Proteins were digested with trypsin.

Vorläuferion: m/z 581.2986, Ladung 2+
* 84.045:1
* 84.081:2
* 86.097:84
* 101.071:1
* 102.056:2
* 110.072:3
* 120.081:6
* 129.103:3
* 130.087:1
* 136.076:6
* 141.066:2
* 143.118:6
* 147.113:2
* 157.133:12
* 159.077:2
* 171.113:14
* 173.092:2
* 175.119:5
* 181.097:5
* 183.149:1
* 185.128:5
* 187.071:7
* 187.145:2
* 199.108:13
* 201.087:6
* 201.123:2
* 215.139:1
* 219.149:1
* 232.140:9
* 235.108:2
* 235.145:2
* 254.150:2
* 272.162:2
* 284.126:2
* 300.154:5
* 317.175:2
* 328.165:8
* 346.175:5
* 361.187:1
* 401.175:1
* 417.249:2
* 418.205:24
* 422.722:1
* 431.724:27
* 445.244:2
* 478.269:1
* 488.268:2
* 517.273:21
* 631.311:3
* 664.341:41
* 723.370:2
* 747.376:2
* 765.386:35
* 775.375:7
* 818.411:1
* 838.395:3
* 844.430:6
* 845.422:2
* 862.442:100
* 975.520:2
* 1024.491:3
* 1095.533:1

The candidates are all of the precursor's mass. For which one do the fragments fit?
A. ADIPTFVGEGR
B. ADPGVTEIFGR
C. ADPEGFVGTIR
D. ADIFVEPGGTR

(A)
b and y ion matches: 13 for A, 6 for B, 5 for C and 7 for D.

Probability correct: 99%
Peak assignments: 175.119 y_1, 232.140 y_2, 361.187 y_3, 418.205 y_4, 517.273 y_5, 664.341 y_6, 765.386 y_7, 862.442 y_8, 431.724 y_8++, 975.520 y_9, 488.268 y_9++, 187.071 b_2, 300.154 b_3, 401.175 y_4-NH3, 747.376 y_7-H2O, 844.430 y_8-H2O, 845.422 y_8-NH3, 422.722 y_8-H2O++, 159.077 a_2, 272.162 a_3, 171.113 int. PT-CO, 181.097 int. PT-H2O, 199.108 int. PT, 328.165 int. PTF-H2O, 346.175 int. PTF, 445.244 int. PTFV, 631.311 int. PTFVGE, 84.045 imm. E-H2O, 86.097 imm. L/I, 102.056 imm. E, 120.081 imm. F